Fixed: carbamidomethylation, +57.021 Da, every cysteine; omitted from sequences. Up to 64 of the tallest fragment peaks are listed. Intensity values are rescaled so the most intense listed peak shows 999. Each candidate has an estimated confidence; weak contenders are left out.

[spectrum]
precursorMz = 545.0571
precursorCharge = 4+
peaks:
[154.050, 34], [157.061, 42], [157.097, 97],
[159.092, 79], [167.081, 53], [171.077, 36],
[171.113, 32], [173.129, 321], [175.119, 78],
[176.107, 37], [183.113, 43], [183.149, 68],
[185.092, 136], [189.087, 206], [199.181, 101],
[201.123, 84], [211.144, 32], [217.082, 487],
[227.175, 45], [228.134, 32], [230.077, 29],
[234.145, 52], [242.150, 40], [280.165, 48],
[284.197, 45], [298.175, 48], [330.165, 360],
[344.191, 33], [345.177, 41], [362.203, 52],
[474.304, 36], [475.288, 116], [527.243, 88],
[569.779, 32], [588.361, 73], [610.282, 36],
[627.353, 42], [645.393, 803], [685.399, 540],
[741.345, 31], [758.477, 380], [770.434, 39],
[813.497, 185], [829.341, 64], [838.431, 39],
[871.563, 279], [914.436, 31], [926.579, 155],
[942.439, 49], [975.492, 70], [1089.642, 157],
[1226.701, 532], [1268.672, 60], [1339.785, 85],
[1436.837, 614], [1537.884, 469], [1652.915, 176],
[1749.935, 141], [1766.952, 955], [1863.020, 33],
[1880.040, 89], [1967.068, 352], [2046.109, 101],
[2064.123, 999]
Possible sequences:
* IPSINDTPLHYLKPNSLVR (prob. 99%)
Chemical formula: C99H161N27O28
Backbone bonds with an ion: 15 of 18
Protein match: Mini-chromosome maintenance complex-binding protein (NEMVEDRAFT_v1g160748, A7RN02)
Residues: 46-64
Protein's organism: Nematostella vectensis
Measured neutral mass: 2176.199 Da
Stretches of unproven order: P14-N15, S16-V18
Ions assigned:
y1+ +R 175.119
y4+ +SLV 474.304
y6+ +PN 685.399
y7+ +K 813.497
y8+ +L 926.579
y9+ +Y 1089.642
y10+ +H 1226.701
y11+ +L 1339.785
y12+ +P 1436.837
y13+ +T 1537.884
y14+ +D 1652.915
y15+ +N 1766.952
y16+ +I 1880.040
y16+++ 627.353
y17+ +S 1967.068
y18+ +P 2064.123
b2+ +IP 211.144
b3+ +S 298.175
b8+ 838.431
y15-NH3+ 1749.935
y16-NH3+ 1863.020
y18-H2O+ 2046.109
b3-H2O+ 280.165
a2+ 183.149
int. PS-CO 157.097
int. PS-H2O 167.081
int. SI-CO 173.129
int. SI-H2O 183.113
int. PS 185.092
int. DT-CO 189.087
int. SI 201.123
int. DT 217.082
int. IN 228.134
int. ND 230.077
int. PSIND 527.243

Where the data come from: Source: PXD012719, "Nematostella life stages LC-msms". Source organism: Nematostella vectensis. The peptides come from proteins digested with trypsin. Measured on Q Exactive. These are deconvoluted peaks, so an ion of higher charge, the precursor included, can appear at its 1+ m/z.